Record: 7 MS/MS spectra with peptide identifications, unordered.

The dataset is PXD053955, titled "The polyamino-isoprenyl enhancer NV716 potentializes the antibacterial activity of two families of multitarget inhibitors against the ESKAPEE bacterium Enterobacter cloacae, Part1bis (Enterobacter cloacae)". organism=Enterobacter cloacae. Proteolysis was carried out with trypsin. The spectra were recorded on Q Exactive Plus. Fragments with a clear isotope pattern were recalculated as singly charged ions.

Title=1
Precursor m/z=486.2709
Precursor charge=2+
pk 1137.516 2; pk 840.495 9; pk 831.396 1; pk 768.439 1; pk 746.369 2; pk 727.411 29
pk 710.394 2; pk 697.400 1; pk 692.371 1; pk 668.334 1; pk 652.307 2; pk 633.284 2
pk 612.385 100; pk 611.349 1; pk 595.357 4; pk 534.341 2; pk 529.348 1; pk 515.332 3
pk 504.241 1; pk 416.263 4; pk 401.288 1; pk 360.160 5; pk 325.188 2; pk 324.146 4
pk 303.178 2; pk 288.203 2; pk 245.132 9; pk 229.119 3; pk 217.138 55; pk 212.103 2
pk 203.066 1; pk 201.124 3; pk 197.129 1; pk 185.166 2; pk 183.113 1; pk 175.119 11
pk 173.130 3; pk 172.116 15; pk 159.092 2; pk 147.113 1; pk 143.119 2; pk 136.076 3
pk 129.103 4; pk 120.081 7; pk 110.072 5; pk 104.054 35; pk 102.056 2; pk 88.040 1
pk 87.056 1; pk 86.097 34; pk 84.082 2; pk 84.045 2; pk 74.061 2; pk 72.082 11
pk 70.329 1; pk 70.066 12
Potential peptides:
1. MLDPNLLR [0.99]
Share of listed intensity explained: 77%
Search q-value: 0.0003
Protein match: Serine--tRNA ligase (serS, A0A7H8UIK7)
Taxon: Enterobacter cloacae
Observed mass: 970.527 Da
Annotated peaks: 70.066 is Imm-P | 86.097 is Imm-L/I | 87.056 is Imm-N | 88.040 is Imm-D | 104.054 is Imm-M | 175.119 is y1 | 201.124 is int LD-CO | 212.103 is int PN | 217.138 is a2 | 229.119 is int LD | 245.132 is b2 | 288.203 is y2 | 325.188 is int PNL | 360.160 is b3 | 401.288 is y3 | 515.332 is y4 | 595.357 is y5-NH3 | 612.385 is y5 | 727.411 is y6 | 840.495 is y7

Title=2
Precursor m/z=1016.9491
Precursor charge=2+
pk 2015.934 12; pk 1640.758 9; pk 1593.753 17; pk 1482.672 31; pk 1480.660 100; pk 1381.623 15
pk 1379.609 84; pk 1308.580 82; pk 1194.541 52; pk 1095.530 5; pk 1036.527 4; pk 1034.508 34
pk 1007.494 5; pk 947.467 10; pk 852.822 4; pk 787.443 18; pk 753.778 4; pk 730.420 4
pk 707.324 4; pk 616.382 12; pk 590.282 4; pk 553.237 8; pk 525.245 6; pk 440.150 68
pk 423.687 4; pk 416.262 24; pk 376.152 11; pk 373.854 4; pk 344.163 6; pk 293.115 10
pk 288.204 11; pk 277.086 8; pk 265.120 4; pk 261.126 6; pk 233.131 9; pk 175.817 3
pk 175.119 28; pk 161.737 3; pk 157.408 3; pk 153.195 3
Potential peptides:
1. YEM[Oxidation]ITANC[Carbamidomethyl]SC[Carbamidomethyl]GNSIQIR [0.99]
Share of listed intensity explained: 83%
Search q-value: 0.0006
Protein match: Large ribosomal subunit protein bL31 (rpmE, A0A0P8J8J7)
Taxon: Enterobacter cloacae
Observed mass: 2031.884 Da
Annotated peaks: 175.119 is y1 | 233.131 is int M[Oxidation]I-CO | 261.126 is int M[Oxidation]I | 265.120 is a2 | 277.086 is int EM[Oxidation] | 288.204 is y2 | 293.115 is b2 | 376.152 is b3-CH4SO | 416.262 is y3 | 440.150 is b3 | 553.237 is b4 | 590.282 is b5-CH4SO | 616.382 is y5 | 730.420 is y6 | 787.443 is y7 | 947.467 is y8 | 1034.508 is y9 | 1194.541 is y10 | 1308.580 is y11 | 1379.609 is y12 | 1480.660 is y13 | 1593.753 is y14

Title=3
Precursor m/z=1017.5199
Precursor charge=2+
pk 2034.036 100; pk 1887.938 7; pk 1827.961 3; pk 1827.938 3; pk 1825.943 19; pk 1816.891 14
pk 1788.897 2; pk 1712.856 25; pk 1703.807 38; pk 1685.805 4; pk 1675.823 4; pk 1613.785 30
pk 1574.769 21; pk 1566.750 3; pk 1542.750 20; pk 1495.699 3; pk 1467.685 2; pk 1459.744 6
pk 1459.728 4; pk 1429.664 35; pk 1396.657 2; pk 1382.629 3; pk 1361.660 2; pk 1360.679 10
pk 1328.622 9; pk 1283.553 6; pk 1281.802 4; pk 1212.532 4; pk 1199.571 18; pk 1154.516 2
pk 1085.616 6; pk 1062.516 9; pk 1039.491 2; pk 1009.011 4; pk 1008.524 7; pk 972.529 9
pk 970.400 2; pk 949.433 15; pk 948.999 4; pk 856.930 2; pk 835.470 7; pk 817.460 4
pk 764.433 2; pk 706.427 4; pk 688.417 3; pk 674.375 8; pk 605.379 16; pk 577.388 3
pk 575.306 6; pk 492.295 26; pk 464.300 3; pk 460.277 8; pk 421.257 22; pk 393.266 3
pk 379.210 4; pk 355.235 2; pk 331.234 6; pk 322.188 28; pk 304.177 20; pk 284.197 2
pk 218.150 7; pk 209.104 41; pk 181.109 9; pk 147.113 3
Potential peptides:
1. HAIVAITEHIC[Carbamidomethyl]DVDELAK [0.99]
Share of listed intensity explained: 92%
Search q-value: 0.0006
Protein match: ATP-dependent 6-phosphofructokinase (pfkA, Q9Z6C3)
Taxon: Enterobacter cloacae
Observed mass: 2033.025 Da
Annotated peaks: 147.113 is y1 | 181.109 is a2 | 209.104 is b2 | 218.150 is y2 | 284.197 is int AIV | 304.177 is b3-H2O | 322.188 is b3 | 331.234 is y3 | 355.235 is int AIVA | 421.257 is b4 | 460.277 is y4 | 464.300 is a5 | 492.295 is b5 | 575.306 is y5 | 577.388 is a6 | 605.379 is b6 | 674.375 is y6 | 688.417 is b7-H2O | 706.427 is b7 | 817.460 is b8-H2O | 835.470 is b8 | 856.930 is y15++ | 948.999 is y17++ | 949.433 is y8 | 972.529 is b9 | 1008.524 is precursor-H2O++ | 1009.011 is precursor-NH3++ | 1062.516 is y9 | 1085.616 is b10 | 1199.571 is y10 | 1328.622 is y11 | 1360.679 is b12 | 1429.664 is y12 | 1459.744 is b13 | 1542.750 is y13 | 1574.769 is b14 | 1613.785 is y14 | 1675.823 is a15 | 1685.805 is b15-H2O | 1703.807 is b15 | 1712.856 is y15 | 1788.897 is a16 | 1816.891 is b16 | 1825.943 is y16 | 1887.938 is b17 | 2034.036 is precursor

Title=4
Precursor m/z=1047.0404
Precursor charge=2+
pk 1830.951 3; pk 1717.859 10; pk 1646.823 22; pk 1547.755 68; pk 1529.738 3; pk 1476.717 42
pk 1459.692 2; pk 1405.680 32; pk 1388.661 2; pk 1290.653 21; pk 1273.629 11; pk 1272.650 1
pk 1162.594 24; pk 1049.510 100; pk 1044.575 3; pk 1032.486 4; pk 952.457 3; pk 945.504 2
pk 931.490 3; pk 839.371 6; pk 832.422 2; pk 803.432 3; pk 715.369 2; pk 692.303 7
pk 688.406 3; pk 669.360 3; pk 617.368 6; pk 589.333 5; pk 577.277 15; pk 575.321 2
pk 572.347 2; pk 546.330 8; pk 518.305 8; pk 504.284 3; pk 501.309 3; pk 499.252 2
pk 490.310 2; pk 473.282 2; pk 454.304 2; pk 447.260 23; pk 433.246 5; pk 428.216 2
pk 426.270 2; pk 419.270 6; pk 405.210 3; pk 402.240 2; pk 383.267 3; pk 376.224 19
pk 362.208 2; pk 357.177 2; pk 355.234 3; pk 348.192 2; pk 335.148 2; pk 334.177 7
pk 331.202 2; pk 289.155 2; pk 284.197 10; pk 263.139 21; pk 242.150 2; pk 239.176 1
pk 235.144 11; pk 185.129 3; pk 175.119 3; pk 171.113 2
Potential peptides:
1. YVLAVAADQLPLFDELC[Carbamidomethyl]R [0.99]
Share of listed intensity explained: 88%
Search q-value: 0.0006
Observed mass: 2092.066 Da
Annotated peaks: 171.113 is int AV | 175.119 is y1 | 185.129 is int LA | 235.144 is a2 | 242.150 is int QL | 263.139 is b2 | 284.197 is int VLA | 335.148 is y2 | 355.234 is int LAVA | 357.177 is int DQL | 376.224 is b3 | 383.267 is int VLAV | 428.216 is int ADQL | 447.260 is b4 | 546.330 is b5 | 577.277 is y4 | 617.368 is b6 | 688.406 is b7 | 692.303 is y5 | 715.369 is int PLFDEL | 803.432 is b8 | 839.371 is y6 | 931.490 is b9 | 952.457 is y7 | 1032.486 is y8-NH3 | 1044.575 is b10 | 1049.510 is y8 | 1162.594 is y9 | 1272.650 is y10-H2O | 1273.629 is y10-NH3 | 1290.653 is y10 | 1388.661 is y11-NH3 | 1405.680 is y11 | 1459.692 is y12-NH3 | 1476.717 is y12 | 1529.738 is y13-H2O | 1547.755 is y13 | 1646.823 is y14 | 1717.859 is y15 | 1830.951 is y16

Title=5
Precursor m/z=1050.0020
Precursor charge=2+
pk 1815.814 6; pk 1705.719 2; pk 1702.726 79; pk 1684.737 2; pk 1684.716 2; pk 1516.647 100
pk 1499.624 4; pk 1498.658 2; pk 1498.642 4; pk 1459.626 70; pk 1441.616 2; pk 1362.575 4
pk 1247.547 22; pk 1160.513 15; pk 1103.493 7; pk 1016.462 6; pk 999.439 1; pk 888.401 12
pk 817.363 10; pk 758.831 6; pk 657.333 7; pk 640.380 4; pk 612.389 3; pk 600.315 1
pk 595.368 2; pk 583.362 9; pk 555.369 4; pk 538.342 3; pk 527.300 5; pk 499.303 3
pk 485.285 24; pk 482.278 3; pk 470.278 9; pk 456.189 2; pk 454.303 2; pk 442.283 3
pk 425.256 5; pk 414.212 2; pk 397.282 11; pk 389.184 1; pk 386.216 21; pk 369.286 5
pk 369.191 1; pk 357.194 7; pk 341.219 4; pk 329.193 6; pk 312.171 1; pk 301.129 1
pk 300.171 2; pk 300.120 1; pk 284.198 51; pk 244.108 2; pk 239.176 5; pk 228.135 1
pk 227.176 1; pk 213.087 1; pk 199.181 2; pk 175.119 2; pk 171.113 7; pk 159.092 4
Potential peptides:
1. GLLIWGPDSGSQAC[Carbamidomethyl]GDVGPGR [0.99]
Share of listed intensity explained: 92%
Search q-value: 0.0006
Protein match: Coenzyme A biosynthesis bifunctional protein CoaBC (coaBC, A0A6S5JNQ4)
Taxon: Enterobacter cloacae
Observed mass: 2097.989 Da
Annotated peaks: 159.092 is Imm-W | 171.113 is b2 | 175.119 is y1 | 199.181 is int LL-CO | 213.087 is int PD | 227.176 is int LL | 244.108 is int WG | 284.198 is b3 | 300.120 is int PDS | 300.171 is int IW | 312.171 is y3-NH3 | 329.193 is y3 | 357.194 is int IWG | 369.191 is y4-NH3 | 369.286 is a4 | 386.216 is y4 | 397.282 is b4 | 456.189 is int WGPD | 470.278 is int LIWG | 485.285 is y5 | 555.369 is a5 | 583.362 is b5 | 600.315 is y6 | 612.389 is a6 | 640.380 is b6 | 657.333 is y7 | 758.831 is y16++ | 817.363 is y8 | 888.401 is y9 | 999.439 is y10-NH3 | 1016.462 is y10 | 1103.493 is y11 | 1160.513 is y12 | 1247.547 is y13 | 1362.575 is y14 | 1441.616 is y15-H2O | 1459.626 is y15 | 1498.642 is y16-H2O | 1499.624 is y16-NH3 | 1516.647 is y16 | 1684.716 is y17-H2O | 1702.726 is y17 | 1815.814 is y18

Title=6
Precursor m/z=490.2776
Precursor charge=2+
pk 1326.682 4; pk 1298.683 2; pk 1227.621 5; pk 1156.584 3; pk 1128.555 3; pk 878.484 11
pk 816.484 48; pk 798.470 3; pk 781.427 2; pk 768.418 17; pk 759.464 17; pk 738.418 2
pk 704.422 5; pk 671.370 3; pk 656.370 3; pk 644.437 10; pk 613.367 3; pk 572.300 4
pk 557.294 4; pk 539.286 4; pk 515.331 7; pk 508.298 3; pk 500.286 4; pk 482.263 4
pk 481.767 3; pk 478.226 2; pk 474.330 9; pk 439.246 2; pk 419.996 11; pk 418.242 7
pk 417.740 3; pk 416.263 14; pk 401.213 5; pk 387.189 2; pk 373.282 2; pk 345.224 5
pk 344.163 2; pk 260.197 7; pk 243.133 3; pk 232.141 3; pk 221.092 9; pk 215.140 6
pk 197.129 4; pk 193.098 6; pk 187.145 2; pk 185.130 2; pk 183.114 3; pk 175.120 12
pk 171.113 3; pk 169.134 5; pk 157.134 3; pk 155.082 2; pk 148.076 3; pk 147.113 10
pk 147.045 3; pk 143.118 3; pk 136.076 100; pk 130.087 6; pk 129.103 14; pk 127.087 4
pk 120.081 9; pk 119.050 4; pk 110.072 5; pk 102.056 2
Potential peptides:
1. YGDGITLIK [0.99]
Share of listed intensity explained: 56%
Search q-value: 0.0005
Protein match: Transcriptional regulatory protein RcsB (rcsB, A0A0M2G8T8)
Taxon: Enterobacter cloacae
Observed mass: 978.541 Da
Annotated peaks: 129.103 is y1-H2O | 130.087 is y1-NH3 | 136.076 is Imm-Y | 143.118 is int GI-CO | 147.113 is y1 | 171.113 is int GI | 187.145 is int IT-CO | 193.098 is a2 | 197.129 is int IT-H2O | 215.140 is int IT | 221.092 is b2 | 260.197 is y2 | 373.282 is y3 | 387.189 is int DGIT | 474.330 is y4 | 481.767 is precursor-NH3++ | 644.437 is y6 | 759.464 is y7 | 798.470 is y8-H2O | 816.484 is y8

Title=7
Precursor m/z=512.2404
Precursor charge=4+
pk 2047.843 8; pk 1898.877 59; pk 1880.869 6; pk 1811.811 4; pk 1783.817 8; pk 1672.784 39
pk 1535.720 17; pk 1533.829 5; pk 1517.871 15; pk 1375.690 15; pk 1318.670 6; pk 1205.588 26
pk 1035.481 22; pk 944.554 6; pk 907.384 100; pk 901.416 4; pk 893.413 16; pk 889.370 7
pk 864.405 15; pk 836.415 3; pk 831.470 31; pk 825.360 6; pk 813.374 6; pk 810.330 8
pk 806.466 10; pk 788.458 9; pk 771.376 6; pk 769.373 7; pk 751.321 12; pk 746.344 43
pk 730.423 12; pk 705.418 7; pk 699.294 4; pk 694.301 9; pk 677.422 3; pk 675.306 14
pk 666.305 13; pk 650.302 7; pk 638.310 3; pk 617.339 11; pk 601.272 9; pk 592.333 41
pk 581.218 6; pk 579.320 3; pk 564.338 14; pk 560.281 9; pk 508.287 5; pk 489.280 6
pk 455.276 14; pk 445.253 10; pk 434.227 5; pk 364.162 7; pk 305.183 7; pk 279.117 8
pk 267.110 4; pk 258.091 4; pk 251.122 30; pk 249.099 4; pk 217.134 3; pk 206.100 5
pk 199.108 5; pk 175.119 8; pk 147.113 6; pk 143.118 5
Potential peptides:
1. FPEHC[Carbamidomethyl]GIGIKPC[Carbamidomethyl]SEEGTK [0.99]
Share of listed intensity explained: 46%
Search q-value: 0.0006
Observed mass: 2044.932 Da
Annotated peaks: 147.113 is y1 | 217.134 is a2 | 249.099 is int EH-H2O | 258.091 is int PC[Carbamidomethyl] | 267.110 is int EH | 305.183 is y3 | 364.162 is int PEH | 434.227 is y4 | 581.218 is int PEHC[Carbamidomethyl]G | 650.302 is y6 | 694.301 is int PEHC[Carbamidomethyl]GI | 810.330 is y7 | 889.370 is y8-H2O | 901.416 is y16++ | 907.384 is y8 | 1035.481 is y9 | 1205.588 is y11 | 1318.670 is y12 | 1375.690 is y13 | 1535.720 is y14 | 1672.784 is y15 | 1783.817 is y16-H2O | 1880.869 is y17-H2O | 1898.877 is y17